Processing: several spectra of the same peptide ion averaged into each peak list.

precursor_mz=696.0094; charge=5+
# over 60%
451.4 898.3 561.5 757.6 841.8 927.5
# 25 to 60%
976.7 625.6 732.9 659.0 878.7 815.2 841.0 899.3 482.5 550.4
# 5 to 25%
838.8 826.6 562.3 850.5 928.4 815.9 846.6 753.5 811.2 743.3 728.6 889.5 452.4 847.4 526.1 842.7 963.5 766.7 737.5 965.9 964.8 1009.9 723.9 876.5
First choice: (+304.21)-AVDFIISQAK(+304.21)PLSLESQTIEFVK(+304.21) (0.90)
Modified residues: an iTRAQ 8-plex tag on the N-terminus, an iTRAQ 8-plex tag on K10 and an iTRAQ 8-plex tag on K23; Bond coverage: 8 of 22
Fragment annotation:
ion	m/z
y1	451.4
y1 M+1	452.4
y2	550.4
b4	737.5
y14^3+	743.3
y4	826.6
y17^3+	838.8
b10^2+	841.8
b5	850.5
y18^3+	876.5
y13^2+	898.3
b6	963.5

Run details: Sample from Arabidopsis thaliana. The fragmentation method was CID. The fragment scans are low resolution (about ±0.5 m/z).